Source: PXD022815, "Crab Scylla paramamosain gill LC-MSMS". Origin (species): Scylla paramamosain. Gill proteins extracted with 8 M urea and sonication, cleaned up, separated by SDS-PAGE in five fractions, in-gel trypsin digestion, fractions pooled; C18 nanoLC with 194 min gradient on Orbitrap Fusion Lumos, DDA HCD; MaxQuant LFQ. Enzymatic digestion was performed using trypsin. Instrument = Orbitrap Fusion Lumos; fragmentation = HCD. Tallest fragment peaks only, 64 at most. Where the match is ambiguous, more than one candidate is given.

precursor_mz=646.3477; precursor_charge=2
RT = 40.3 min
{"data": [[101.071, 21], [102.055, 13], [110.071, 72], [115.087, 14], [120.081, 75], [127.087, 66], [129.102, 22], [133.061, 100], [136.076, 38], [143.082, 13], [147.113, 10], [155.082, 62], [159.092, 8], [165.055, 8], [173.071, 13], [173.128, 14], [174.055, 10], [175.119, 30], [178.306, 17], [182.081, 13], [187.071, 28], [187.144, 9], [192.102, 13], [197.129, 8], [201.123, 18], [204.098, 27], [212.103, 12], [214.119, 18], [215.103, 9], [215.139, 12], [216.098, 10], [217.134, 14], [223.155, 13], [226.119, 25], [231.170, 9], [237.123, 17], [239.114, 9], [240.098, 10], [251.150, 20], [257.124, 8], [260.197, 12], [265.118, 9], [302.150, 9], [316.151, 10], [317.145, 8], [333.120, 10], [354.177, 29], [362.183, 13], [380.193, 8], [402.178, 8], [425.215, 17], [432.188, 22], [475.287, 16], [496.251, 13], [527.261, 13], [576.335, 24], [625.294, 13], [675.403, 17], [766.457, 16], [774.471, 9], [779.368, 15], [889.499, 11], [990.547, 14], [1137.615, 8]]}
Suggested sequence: GPFTDVVTSQLK
Probability correct: 99%
Lower-ranked matches: none
Monoisotopic mass: 1290.6820 Da
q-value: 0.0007
Source protein: MSP domain-containing protein (O3P69_018626, A0AAW0T2V0)
Protein positions: 20-31
Neutral mass: 1290.681 Da
Explained peaks: {"101.071": "Q immonium", "120.081": "F immonium", "127.087": "a2", "129.102": "y1-H2O", "147.113": "y1", "155.082": "b2", "260.197": "y2", "302.150": "b3", "316.151": "int(TDV)", "317.145": "int(TSQ)", "475.287": "y4", "576.335": "y5", "675.403": "y6", "774.471": "y7", "889.499": "y8", "990.547": "y9", "1137.615": "y10"}